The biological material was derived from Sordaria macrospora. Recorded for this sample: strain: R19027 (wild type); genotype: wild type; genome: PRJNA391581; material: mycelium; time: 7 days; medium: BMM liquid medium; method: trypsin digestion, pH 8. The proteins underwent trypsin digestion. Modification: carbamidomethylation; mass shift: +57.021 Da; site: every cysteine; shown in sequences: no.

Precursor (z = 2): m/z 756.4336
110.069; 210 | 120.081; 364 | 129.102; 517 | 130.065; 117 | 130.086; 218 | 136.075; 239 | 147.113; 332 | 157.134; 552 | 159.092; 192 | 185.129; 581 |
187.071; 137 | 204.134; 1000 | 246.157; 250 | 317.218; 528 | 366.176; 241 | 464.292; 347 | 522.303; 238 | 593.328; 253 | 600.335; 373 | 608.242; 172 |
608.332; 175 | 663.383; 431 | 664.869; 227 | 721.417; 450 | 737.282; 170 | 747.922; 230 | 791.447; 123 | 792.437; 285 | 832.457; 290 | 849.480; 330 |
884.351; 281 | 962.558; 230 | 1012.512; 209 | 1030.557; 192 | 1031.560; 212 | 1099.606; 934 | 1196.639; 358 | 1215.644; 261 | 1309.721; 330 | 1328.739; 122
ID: ALLDHLQKEFLGK
Match confidence: very strong, 99%
PTMs: none
Chemical formula: C70H114N18O19
From protein: Heat shock protein Hsp88 (SMACR_01721, A0A8S8ZYJ1)
Species: Sordaria macrospora
Precursor neutral mass: 1510.853 Da
Residues the ladder does not order: A1-L2, L3-H5
Ion assignments: 204.134 is y2 | 185.129 is b2 | 157.134 is a2 | 317.218 is y3 | 129.102 is y1-H2O | 721.417 is y6 | 663.383 is b6 | 120.081 is immonium F | 1196.639 is y10-H2O | 464.292 is y4 | 147.113 is y1 | 849.480 is y7 | 1309.721 is y11-H2O | 832.457 is y7-NH3 | 593.328 is y5 | 366.176 is int LDH | 962.558 is y8 | 747.922 is prec-NH3(2+) | 130.086 is y1-NH3 | 1031.560 is b9-NH3 | 110.069 is immonium H | 1030.557 is b9-H2O | 791.447 is b7